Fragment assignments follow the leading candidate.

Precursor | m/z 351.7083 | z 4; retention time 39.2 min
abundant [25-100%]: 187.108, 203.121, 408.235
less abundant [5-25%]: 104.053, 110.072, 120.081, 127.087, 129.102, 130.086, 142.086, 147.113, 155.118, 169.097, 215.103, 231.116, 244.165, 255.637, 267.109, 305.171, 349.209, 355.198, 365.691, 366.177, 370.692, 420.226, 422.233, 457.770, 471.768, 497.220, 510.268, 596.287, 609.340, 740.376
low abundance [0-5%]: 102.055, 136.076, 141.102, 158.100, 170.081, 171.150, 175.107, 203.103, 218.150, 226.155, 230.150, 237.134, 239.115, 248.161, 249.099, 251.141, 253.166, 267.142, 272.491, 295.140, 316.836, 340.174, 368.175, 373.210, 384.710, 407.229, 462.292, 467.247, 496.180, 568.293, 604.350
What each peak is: 147.113 = y1, 248.161 = y2, 349.209 = y3, 175.107 = y3++, 462.292 = y4, 365.691 = b6++, 422.233 = b7++, 471.768 = b8++, 129.102 = y1-H2O, 130.086 = y1-NH3, 230.150 = y2-H2O
Sequences that fit:
  GWRRSSLVITTK	90%
Modified residues: none
Elemental formula: C62H106N20O17
Explained intensity: 18%
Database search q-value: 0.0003
Order not shown by the fragments: G1-S6
Apparently also in the isolation window: DVVMVHEPK/3 at m/z 351.85, with 215.103 = b2, 244.165 = y2, 373.210 = y3, 510.268 = y4, 609.340 = y5, 740.376 = y6

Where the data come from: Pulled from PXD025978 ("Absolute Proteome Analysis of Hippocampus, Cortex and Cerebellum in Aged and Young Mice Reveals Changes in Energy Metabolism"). Sample organism: Mus musculus. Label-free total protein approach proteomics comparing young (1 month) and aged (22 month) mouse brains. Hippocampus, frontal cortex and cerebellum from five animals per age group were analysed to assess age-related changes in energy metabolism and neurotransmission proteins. The peptides result from digestion with trypsin. Measured on Q Exactive HF (HCD).